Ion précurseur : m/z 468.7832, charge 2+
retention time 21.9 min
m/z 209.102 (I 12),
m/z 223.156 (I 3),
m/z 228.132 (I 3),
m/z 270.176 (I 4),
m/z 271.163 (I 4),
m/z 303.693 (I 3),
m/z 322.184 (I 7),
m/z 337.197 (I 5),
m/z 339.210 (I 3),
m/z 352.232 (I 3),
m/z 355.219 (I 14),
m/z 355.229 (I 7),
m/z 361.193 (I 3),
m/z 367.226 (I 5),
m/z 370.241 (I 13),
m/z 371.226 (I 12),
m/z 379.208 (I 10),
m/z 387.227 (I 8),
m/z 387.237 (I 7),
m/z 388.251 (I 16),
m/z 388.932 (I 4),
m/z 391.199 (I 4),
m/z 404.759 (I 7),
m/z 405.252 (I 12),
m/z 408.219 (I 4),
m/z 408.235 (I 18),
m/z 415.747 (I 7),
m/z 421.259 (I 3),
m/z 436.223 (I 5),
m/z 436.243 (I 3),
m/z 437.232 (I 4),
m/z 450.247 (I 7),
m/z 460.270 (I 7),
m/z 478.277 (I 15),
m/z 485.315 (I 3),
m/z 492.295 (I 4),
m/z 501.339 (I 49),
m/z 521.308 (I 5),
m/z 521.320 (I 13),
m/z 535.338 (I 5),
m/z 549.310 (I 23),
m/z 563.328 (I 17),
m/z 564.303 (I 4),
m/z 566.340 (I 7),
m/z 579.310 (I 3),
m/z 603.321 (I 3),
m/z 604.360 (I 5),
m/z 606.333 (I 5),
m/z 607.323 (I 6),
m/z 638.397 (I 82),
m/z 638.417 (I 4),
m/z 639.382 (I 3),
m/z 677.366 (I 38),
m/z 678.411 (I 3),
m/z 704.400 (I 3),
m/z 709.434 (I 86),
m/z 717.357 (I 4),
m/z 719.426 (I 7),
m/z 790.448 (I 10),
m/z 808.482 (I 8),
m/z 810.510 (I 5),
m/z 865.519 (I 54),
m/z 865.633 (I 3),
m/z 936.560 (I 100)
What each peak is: 388.25 y3 +QLK | 501.34 y4 +I | 638.40 y5 +H | 709.43 y6 +A | 355.22 y6++ | 808.48 y7 +V | 404.76 y7++ | 865.52 y8 +G | 228.13 b3 +AGV | 436.22 b5 +AH | 549.31 b6 +I | 677.37 b7 +Q | 790.45 b8 +L | 370.24 y3-H2O | 371.23 y3-NH3 | 408.24 a5 | 460.27 precursor-NH3++ | 936.56 precursor | 209.10 internal AH | 322.18 internal AHI | 355.23 internal IQL | 379.21 internal HIQ
Candidate sequences:
1. AGVAHIQLK - almost certain
PTMs: none; Calculated monoisotopic mass: 935.5553 Da; Precursor mass error: -3.6 ppm; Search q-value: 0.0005; From protein: Delta 3,5-delta2,4-dienoyl-CoA isomerase (CCNA_00358, A0A0H3C541); Residues: 18-26; Species: Caulobacter vibrioides; Peptide ends: one end was not made by the enzyme

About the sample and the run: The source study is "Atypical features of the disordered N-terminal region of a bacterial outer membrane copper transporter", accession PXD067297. The sample was obtained from Caulobacter vibrioides NA1000. Recorded for this sample: strain: NA1000; medium: PYE. Digestion was done with trypsin. What were the spectra measured on? timsTOF Pro.